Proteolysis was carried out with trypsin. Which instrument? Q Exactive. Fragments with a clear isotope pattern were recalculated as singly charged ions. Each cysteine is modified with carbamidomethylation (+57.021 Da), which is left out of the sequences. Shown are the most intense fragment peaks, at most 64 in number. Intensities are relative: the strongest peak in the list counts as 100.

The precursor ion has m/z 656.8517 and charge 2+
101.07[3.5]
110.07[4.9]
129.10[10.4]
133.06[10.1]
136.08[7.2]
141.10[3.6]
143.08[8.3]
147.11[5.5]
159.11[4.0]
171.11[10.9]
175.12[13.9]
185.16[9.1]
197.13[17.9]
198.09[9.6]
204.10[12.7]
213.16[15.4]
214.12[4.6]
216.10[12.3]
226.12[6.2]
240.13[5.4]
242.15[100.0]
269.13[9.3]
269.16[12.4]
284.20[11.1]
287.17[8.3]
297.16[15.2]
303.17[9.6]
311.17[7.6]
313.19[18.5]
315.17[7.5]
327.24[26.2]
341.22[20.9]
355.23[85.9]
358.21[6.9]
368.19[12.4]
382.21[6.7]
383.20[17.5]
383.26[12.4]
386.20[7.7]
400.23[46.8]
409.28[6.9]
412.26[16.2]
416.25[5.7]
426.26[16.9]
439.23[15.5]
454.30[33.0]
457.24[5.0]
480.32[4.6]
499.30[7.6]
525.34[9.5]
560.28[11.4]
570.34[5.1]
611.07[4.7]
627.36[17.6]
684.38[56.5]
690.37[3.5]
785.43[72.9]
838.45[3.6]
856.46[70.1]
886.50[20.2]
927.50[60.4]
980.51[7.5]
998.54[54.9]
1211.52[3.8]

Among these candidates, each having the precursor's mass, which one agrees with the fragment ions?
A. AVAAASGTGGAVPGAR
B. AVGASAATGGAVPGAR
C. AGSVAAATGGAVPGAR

Option C: AGSVAAATGGAVPGAR. Looking at matched b and y ions, we get 10 for A, 12 for B and 14 for C.

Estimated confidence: 99%
Peak labels:
| m/z | ion |
|---|---|
| 175.12 | y1 |
| 400.23 | y4 |
| 499.30 | y5 |
| 570.34 | y6 |
| 627.36 | y7 |
| 684.38 | y8 |
| 785.43 | y9 |
| 856.46 | y10 |
| 927.50 | y11 |
| 998.54 | y12 |
| 216.10 | b3 |
| 315.17 | b4 |
| 386.20 | b5 |
| 457.24 | b6 |
| 383.20 | y4-NH3 |
| 838.45 | y10-H2O |
| 198.09 | b3-H2O |
| 297.16 | b4-H2O |
| 368.19 | b5-H2O |
| 439.23 | b6-H2O |
| 101.07 | a2 |
| 287.17 | a4 |
| 358.21 | a5 |
| 143.08 | int AA |
| 171.11 | int VA |
| 197.13 | int VP |
| 214.12 | int AAA |
| 226.12 | int PGA |
| 242.15 | int VAA |
| 313.19 | int VAAA |